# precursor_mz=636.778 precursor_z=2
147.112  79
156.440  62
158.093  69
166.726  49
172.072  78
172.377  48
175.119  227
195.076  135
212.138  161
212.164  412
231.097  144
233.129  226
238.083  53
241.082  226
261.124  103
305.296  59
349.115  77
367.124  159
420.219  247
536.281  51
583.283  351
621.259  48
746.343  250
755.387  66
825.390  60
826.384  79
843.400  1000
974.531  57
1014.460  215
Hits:
1. EEGNPYYSSAR | almost certain
PTMs: none
Chemical formula: C54H77N15O21
Monoisotopic mass: 1271.5418 Da
Cleavages seen: 6 of 10
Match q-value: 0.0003
From protein: Methylcrotonoyl-CoA carboxylase beta chain, mitochondrial (MCCC2, Q9HCC0)
Peptide ends: one end was not made by the enzyme
Order taken from the database: G3-N4, S8-A10
Matched peaks: 158.093 [y(1)-NH3], 172.072 [internal GN], 175.119 [y(1)], 231.097 [a(2)], 233.129 [internal PY-CO], 241.082 [b(2)-H2O], 261.124 [internal PY], 420.219 [y(4)], 583.283 [y(5)], 746.343 [y(6)], 825.390 [y(7)-H2O], 826.384 [y(7)-NH3], 843.400 [y(7)], 1014.460 [y(9)]

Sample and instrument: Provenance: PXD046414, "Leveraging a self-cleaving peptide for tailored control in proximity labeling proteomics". Species: Homo sapiens. Conditions of this sample: material: cells; extract: streptavidin pull-down of biotinylated proteins. Proteolytic enzyme: trypsin. Instrument used: Q Exactive HF. Charge deconvolution was applied to those fragments whose charge was readable.